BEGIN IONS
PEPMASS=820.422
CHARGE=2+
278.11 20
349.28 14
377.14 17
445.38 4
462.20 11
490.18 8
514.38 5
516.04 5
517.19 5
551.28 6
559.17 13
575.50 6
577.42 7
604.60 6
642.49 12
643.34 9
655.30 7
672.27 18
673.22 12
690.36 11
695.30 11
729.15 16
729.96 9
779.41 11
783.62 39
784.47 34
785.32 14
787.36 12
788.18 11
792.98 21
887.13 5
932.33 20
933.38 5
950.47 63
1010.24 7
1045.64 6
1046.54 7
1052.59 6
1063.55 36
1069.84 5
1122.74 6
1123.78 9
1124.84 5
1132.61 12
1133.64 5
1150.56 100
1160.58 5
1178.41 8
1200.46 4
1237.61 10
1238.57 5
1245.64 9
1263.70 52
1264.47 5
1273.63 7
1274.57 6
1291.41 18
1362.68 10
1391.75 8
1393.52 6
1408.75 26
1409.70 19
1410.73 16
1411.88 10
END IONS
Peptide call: YNVLSINTC[Carbamidomethyl]LLSDK [firm, 99%]
Molecular formula: C71H118N18O24S
Cleavages seen: 6 of 13
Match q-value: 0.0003
Organism: Bacillus subtilis
Order taken from the database: Y1-N2, N7-L10, L11-K14
What each peak is: {"y4+": 462.20, "y8+": 950.47, "y9+": 1063.55, "y10+": 1150.56, "y11+": 1263.70, "y12+": 1362.68, "b2+": 278.11, "b3+": 377.14, "b4+": 490.18, "b5+": 577.42, "b6+": 690.36, "y4-NH3+": 445.38, "y9-H2O+": 1045.64, "y9-NH3+": 1046.54, "y10-H2O+": 1132.61, "y11-H2O+": 1245.64, "b5-H2O+": 559.17, "b6-H2O+": 672.27, "b7-NH3+": 787.36, "b10-H2O+": 1160.58, "b11-H2O+": 1273.63, "a3+ or y3+": 349.28}

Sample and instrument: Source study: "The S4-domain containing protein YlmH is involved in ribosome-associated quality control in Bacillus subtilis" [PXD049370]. Sampled organism(s): Bacillus subtilis subsp. subtilis str. 168. The study looks for new ribosome rescue factors in Bacillus subtilis and identifies YlmH as a ribosome-associated quality control factor. Proteomics of anti-FLAG pull-downs (YlmH-FLAG, other tagged proteins and an untagged control) confirmed that YlmH co-purifies with 50S ribosomal subunit proteins. Conditions of this sample: strain: 168; material: cells; medium: LB; extract: anti-FLAG affinity pull-down, in-gel tryptic digest. For digestion, trypsin was used. The spectra were recorded on Q Exactive Plus. Low-resolution MS/MS; allow 0.5 m/z on fragment masses.